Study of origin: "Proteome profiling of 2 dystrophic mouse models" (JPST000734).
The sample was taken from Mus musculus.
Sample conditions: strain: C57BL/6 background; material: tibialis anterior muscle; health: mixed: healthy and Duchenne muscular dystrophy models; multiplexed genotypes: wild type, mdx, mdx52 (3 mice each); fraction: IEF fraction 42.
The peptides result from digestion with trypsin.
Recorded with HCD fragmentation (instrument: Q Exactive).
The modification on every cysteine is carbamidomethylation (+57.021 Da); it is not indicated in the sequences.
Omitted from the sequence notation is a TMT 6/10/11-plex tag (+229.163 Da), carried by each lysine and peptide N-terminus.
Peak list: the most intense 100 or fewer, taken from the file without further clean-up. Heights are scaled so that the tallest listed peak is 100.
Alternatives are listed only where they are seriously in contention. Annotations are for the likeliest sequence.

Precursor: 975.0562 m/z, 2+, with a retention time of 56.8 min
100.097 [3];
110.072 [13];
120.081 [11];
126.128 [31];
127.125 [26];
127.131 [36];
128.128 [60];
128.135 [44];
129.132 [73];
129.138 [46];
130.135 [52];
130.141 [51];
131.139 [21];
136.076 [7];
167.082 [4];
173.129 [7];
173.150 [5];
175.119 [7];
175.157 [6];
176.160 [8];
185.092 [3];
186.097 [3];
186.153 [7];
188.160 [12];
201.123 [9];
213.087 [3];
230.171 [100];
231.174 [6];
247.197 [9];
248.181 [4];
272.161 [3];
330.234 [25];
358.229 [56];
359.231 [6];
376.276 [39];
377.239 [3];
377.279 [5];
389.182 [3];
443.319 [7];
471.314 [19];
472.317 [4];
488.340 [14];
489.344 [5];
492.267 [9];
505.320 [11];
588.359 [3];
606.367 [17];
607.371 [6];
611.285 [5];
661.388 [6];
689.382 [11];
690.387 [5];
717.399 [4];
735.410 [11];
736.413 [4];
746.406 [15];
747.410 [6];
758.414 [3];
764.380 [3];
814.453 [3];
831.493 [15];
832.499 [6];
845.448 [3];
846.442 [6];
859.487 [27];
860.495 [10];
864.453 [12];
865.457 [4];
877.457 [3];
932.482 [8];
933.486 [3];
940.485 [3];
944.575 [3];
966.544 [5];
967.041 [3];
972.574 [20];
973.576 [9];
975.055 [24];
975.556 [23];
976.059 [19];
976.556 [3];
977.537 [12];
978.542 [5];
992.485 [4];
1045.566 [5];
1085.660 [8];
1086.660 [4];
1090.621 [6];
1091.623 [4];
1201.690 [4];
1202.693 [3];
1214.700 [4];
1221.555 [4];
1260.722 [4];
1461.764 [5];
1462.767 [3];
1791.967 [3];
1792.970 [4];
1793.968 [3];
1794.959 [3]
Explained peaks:
376.276 y1
505.320 y2
606.367 y3
735.410 y4
864.453 y5
977.537 y6
1090.621 y7
1260.722 y9
358.229 b1
471.314 b2
689.382 b3
746.406 b4
859.487 b5
972.574 b6
1085.660 b7
1214.700 b8
588.359 y3-18
717.399 y4-18
846.442 y5-18
1461.764 y10-17
330.234 a1
443.319 a2
661.388 a3
831.493 a5
944.575 a6
966.544 p-17^2
975.055 p^2
389.182 LW[+31.9898]G internal
230.171 intact tag
126.128 reporter
127.125 reporter
127.131 reporter
128.128 reporter
128.135 reporter
129.132 reporter
129.138 reporter
130.135 reporter
130.141 reporter
131.139 reporter
231.174 intact tag iso1
359.231 b1 iso1
377.279 y1 iso1
472.317 b2 iso1
607.371 y3 iso1
690.387 b3 iso1
736.413 y4 iso1
747.410 b4 iso1
832.499 a5 iso1
860.495 b5 iso1
865.457 y5 iso1
967.041 p-17^2 iso1
973.576 b6 iso1
975.556 p^2 iso1
976.059 p^2 iso2
976.556 p^2 iso3
978.542 y6 iso1
1086.660 b7 iso1
1091.623 y7 iso1
1462.767 y10-17 iso1
Possible identities: {"QLW[+31.9898]GLLIEETEK": "90%"}
Modifications: dioxidation on W3; Chemical formula: C83[13C]8H147N17[15N]2O27; Theoretical neutral mass: 1948.0923 Da; Mass error: +2.9 ppm; Matched intensity: 83%; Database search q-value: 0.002; Source protein: Spectrin beta chain, non-erythrocytic 1 (Sptbn1, Q62261); Residues the ladder does not order: none